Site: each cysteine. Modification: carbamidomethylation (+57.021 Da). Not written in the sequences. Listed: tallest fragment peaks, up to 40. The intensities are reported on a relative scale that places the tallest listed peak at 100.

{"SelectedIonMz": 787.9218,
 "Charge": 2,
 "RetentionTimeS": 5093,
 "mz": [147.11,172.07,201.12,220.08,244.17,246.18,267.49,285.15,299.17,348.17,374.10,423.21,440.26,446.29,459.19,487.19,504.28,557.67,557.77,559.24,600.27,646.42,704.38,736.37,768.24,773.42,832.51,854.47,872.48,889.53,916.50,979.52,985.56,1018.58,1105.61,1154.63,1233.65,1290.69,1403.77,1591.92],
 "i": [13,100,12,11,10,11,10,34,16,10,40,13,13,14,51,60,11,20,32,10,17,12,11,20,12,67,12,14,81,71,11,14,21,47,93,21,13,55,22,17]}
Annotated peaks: y1 +K = 147.11 | y2 +V = 246.18 | y4 +SL = 446.29 | y6 +SL = 646.42 | y8 +SV = 832.51 | y9 +G = 889.53 | y10 +E = 1018.58 | y11 +S = 1105.61 | y12 +Q = 1233.65 | y13 +G = 1290.69 | y14 +L = 1403.77 | b1 +(+43.01)-Q = 172.07 | b2 +L = 285.15 | SL internal = 201.12 | LGQ internal = 299.17
Match: (+43.01)-QLGQSEGSVSLSLVK
Match probability: 99%
Modified residues: carbamylation on the N-terminus | Theoretical neutral mass: 1573.8312 Da | Share of listed intensity explained: 47% | Backbone bonds with an ion: 11 of 14 | From protein: RNA exonuclease 4 (REXO4, Q9GZR2) | Protein positions: 219-233 | Organism: Homo sapiens | Neutral mass: 1573.829 Da | Stretches of unproven order: S8-V9, S10-L11, S12-L13

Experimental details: The sample analysed here came from Homo sapiens. The enzyme used for digestion was trypsin. The technique used to fragment the peptides was HCD.